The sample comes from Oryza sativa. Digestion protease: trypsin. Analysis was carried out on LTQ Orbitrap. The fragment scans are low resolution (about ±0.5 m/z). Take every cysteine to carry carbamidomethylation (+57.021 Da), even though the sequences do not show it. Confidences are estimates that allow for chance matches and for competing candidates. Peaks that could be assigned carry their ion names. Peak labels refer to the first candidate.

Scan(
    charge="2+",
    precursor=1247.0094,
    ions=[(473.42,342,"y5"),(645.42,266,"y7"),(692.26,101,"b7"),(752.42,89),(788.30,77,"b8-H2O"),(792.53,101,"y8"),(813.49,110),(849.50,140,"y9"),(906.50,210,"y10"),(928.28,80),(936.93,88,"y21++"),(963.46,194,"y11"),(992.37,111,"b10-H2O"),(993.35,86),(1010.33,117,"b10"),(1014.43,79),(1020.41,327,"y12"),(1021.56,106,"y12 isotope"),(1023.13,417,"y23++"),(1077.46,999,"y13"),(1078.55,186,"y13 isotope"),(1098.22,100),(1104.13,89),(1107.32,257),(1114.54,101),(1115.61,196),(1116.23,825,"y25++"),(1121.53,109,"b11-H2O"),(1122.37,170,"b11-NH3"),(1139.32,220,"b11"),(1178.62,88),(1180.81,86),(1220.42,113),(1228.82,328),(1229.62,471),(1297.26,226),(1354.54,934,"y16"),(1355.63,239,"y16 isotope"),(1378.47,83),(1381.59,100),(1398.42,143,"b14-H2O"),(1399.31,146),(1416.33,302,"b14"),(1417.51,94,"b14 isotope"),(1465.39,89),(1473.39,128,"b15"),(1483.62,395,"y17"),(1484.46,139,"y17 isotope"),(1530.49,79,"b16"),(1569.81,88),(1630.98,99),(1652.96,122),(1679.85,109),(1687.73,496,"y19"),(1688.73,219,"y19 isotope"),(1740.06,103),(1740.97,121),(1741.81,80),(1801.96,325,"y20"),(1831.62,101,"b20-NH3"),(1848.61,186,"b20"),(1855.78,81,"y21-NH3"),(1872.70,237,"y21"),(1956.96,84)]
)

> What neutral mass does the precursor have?
Subtract 1.00728 from the m/z and multiply the result by 2: 2492.004 Da.

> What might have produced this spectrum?
DFGEGDANGFEGGYGGGGGFGDGGLAR
Reliability: 0.99
Other candidates: none in contention

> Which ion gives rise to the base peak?
Assignment for m/z 1077.46: y13, i.e. the last 13 residues (GGGGGFGDGGLAR), charge 1+.